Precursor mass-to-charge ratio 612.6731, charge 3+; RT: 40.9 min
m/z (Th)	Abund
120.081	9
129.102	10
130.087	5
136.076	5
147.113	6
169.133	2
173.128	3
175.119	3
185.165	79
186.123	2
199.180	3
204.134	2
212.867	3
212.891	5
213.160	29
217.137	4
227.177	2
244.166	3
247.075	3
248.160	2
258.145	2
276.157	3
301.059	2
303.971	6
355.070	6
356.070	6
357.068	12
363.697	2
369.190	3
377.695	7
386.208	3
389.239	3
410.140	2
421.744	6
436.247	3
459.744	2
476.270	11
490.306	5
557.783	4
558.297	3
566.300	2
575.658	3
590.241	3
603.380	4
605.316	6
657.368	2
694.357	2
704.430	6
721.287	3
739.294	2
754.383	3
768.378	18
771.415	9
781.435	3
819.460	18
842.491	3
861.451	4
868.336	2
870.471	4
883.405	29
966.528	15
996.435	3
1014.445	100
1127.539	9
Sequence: RKGTDVNVFN[Deamidated]TILTTR [0.98]
Mods: deamidation on N10
Monoisotopic mass: 1834.9901 Da
Cleavages seen: 9 of 15
Taxon: Homo sapiens
Assigned peaks:
  120.081 immonium F
  175.119 y1
  377.695 b7-NH3^2
  386.208 b7^2
  490.306 y4
  557.783 b10-H2O^2
  558.297 b5
  603.380 y5
  657.368 b6
  704.430 y6
  754.383 b7-NH3
  771.415 b7
  819.460 y7
  870.471 b8
  966.528 y8

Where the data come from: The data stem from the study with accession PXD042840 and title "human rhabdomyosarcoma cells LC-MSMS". The sample was taken from Homo sapiens. Recorded for this sample: run type: blank. Proteolysis was carried out with trypsin. MS instrument: Q Exactive HF | fragmentation: HCD.